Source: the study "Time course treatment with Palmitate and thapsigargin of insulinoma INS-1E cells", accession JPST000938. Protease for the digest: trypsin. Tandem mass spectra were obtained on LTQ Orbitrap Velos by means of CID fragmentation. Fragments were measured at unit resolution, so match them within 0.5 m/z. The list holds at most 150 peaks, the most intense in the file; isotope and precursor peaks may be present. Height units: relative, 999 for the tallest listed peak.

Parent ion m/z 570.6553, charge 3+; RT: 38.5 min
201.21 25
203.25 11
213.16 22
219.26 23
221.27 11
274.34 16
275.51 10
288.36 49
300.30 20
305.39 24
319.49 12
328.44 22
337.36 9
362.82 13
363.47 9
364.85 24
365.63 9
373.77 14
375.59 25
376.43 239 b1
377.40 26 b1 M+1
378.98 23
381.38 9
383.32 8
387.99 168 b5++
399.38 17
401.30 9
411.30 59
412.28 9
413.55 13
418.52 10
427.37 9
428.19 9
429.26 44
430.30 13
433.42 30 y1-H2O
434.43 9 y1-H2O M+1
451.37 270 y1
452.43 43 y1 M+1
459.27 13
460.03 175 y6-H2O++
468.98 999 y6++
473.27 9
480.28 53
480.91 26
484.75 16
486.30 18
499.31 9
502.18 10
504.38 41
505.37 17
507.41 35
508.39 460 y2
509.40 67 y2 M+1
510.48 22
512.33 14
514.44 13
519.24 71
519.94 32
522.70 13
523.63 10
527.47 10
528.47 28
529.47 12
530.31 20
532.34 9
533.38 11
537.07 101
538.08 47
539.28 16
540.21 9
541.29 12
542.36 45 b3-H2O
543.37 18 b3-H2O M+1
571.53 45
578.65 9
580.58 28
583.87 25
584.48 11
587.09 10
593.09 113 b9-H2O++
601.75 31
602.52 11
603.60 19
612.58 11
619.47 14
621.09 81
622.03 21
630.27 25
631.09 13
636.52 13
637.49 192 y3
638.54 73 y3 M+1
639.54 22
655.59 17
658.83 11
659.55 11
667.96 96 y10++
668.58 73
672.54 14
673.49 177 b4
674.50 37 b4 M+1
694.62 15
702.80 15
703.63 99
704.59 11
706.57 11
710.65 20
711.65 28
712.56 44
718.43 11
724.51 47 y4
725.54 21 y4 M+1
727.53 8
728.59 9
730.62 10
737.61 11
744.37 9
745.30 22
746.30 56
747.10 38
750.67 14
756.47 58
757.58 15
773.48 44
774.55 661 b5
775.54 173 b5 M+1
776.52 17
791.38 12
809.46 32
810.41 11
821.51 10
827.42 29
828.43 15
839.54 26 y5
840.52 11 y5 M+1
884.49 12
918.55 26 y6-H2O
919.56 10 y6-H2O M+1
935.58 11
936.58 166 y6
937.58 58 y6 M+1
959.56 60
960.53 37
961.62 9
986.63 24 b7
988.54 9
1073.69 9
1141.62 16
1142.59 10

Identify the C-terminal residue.
K, that is, lysine.

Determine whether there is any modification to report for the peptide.
Yes, this peptide carries an iTRAQ 8-plex tag on the N-terminus and an iTRAQ 8-plex tag on K11.

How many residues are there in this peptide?
11 residues.

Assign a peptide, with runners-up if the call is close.
[iTRAQ8plex]-APSLTPDSEGK[iTRAQ8plex] (99%)

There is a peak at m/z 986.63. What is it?
Peak at m/z 986.63, assigned b7: the first 7 residues (APSLTPD), charge 1+.

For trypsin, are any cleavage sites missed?
None present.